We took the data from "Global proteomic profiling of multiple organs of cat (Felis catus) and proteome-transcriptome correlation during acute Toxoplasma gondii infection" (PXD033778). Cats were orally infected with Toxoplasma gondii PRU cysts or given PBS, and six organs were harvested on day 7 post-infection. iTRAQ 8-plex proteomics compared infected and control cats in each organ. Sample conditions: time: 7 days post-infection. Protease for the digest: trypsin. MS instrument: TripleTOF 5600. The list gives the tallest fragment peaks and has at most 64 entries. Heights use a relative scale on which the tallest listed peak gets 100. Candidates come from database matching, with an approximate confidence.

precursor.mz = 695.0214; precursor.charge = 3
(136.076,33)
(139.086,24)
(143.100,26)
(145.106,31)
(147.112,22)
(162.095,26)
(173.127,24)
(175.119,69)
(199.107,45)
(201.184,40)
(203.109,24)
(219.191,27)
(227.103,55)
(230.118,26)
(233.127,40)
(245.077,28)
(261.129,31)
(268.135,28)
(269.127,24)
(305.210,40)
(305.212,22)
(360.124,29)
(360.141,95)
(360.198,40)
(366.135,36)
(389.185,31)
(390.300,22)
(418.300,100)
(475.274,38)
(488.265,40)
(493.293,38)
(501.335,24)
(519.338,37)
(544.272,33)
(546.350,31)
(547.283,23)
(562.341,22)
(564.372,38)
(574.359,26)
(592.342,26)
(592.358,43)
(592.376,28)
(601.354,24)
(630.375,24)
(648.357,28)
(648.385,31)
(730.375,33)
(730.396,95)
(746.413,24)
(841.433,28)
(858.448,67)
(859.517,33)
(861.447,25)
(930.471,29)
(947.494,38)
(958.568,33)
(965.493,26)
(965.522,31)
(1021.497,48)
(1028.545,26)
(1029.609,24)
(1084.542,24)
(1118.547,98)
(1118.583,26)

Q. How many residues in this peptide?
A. 15 amino acid residues.

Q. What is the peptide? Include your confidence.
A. [+304.2054]-ITETESPYQELQGQR
Est. probability: 99%

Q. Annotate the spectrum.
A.
* 175.12 = y1 +R
* 360.20 = y3 +GQ
* 488.27 = y4 +Q
* 730.38 = y6 +EL
* 858.45 = y7 +Q
* 1021.50 = y8 +Y
* 1118.55 = y9 +P
* 418.30 = b1 +[+304.2054]-I
* 519.34 = b2 +T
* 648.39 = b3 +E
* 965.52 = b6 +TES
* 501.34 = b2-18
* 630.38 = b3-18
* 947.49 = b6-18
* 390.30 = a1
* 360.14 = int(ETE)
* 136.08 = immonium Y
* 305.21 = whole tag